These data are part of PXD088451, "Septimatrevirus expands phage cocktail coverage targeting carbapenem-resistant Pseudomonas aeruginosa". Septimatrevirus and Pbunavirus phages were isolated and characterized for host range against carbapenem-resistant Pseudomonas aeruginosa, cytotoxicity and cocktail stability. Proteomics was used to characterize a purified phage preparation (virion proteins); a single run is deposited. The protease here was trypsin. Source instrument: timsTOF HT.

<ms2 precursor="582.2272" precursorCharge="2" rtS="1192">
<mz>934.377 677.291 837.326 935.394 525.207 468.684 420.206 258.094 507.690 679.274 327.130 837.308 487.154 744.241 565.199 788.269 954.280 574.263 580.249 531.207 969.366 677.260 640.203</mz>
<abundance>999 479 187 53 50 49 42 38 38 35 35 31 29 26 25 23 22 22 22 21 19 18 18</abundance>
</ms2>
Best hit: NDPC[Carbamidomethyl]PC[Carbamidomethyl]GSEK [very strong, 99%]
Cleavages seen: 6 of 9 | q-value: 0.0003
Peaks accounted for: b3 (327.130); y4 (420.206); b4 (487.154); y9++ (525.207); y5 (580.249); y6 (677.291); b6 (744.241); y7 (837.326); y8 (934.377)